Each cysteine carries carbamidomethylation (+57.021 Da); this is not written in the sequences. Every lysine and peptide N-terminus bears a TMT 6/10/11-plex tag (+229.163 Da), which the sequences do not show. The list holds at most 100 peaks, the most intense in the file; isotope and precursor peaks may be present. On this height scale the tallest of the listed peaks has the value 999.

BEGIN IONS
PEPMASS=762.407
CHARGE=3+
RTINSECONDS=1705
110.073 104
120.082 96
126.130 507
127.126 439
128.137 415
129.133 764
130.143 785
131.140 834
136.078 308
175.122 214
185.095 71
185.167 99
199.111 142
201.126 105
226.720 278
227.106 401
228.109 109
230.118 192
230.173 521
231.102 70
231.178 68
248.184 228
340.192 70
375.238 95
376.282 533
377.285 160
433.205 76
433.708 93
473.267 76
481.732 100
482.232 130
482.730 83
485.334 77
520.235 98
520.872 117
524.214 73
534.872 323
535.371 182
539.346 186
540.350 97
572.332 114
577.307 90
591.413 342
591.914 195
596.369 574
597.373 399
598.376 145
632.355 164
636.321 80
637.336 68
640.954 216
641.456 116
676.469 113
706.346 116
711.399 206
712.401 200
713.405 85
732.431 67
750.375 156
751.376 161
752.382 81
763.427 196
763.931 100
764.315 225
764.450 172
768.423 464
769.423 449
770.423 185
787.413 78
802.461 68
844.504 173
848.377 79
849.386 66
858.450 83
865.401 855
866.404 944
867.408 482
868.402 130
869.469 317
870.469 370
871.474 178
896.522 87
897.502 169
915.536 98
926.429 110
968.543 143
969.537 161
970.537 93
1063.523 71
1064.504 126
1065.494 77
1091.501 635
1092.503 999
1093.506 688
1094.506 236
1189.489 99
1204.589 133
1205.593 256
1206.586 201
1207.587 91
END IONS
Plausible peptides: {"ENYNDPEIIVTGN[Deamidated]GYK": "99%"}
PTMs: deamidation on N13
Elemental formula: C96[13C]8H159N21[15N]2O34
Explained intensity: 54%
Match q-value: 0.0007
Precursor neutral mass: 2284.199 Da
Residues the ladder does not order: E1-N2, P6-E7
Fragment matches:
126.130: reporter
127.126: reporter
128.137: reporter
129.133: reporter
130.143: reporter
131.140: reporter
136.078: immonium Y
230.173: tag ion
231.178: tag ion isotope
340.192: internal PEI
376.282: y1
377.285: y1 isotope
473.267: b2
539.346: y2
540.350: y2 isotope
596.369: y3
597.373: y3 isotope
598.376: y3 2nd isotope
636.321: b3
711.399: y4
750.375: b4
768.423: y5
769.423: y5 isotope
770.423: y5 2nd isotope
848.377: b5-NH3
849.386: b5-NH3 isotope
865.401: b5
866.404: b5 isotope
867.408: b5 2nd isotope
868.402: b5 3rd isotope
869.469: y6
968.543: y7
969.537: y7 isotope
970.537: y7 2nd isotope
1091.501: b7
1204.589: b8

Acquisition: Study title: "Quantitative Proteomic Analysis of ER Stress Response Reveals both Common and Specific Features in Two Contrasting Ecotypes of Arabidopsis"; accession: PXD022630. Origin (species): Arabidopsis thaliana. Sample details: material: whole seedlings. Digestion of the proteins employed trypsin. Run on Q Exactive, fragmented with HCD.